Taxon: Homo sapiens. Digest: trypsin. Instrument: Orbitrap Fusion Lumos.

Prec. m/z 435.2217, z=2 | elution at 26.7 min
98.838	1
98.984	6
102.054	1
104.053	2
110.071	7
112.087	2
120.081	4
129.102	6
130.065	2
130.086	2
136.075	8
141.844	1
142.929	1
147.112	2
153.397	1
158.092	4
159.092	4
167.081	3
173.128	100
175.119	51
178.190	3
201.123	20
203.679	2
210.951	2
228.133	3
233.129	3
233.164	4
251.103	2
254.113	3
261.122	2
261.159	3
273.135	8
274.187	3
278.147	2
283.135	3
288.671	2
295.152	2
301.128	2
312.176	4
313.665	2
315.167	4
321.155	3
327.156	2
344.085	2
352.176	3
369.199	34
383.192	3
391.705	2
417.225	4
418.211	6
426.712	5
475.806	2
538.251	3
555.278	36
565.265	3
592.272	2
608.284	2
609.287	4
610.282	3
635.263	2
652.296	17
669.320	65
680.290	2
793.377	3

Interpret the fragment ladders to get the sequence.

Precursor: m/z 435.2217; charge: 2+; neutral mass: 868.429 Da.

y ions, from the C-terminus, starting at water plus a proton (19.018):
y1 175.119: +156.101 = R
y2 312.176: +137.057 = H
y3 369.199: +57.023 = G
y4 555.278: +186.079 = W
y5 669.320: +114.042 = N
Delta (MH+ - last y): 200.12 = a gap, perhaps L/I + S, or T + V

b series, read from the N-terminus, beginning at a proton (1.007):
b2 201.123: +200.116 = a gap, perhaps L/I + S, or T + V
b3 315.167: +114.044 = N

Together the steps give [gap 200.116]NWGHR, with each open stretch written as its mass.

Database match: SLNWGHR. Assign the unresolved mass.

Gap 200.116 -> SL (200.116)
Calculated mass 868.430 Da; observed 868.429 Da.

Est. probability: 99%
Interpreted peaks: 173.13 (a(2)), 669.32 (y(5)), 175.12 (y(1)), 555.28 (y(4)), 369.20 (y(3)), 201.12 (b(2)), 652.30 (y(5)-NH3), 273.14 (internal-NW-CO), 110.07 (imm. H), 426.71 (parent-NH3++), 159.09 (imm. W), 312.18 (y(2)), 315.17 (b(3)), 158.09 (y(1)-NH3), 352.18 (y(3)-NH3), 383.19 (y(6)-NH3++), 538.25 (y(4)-NH3), 228.13 (internal-LN), 391.71 (y(6)++), 301.13 (internal-NW), 295.15 (y(2)-NH3), 112.09 (imm. R-NH3)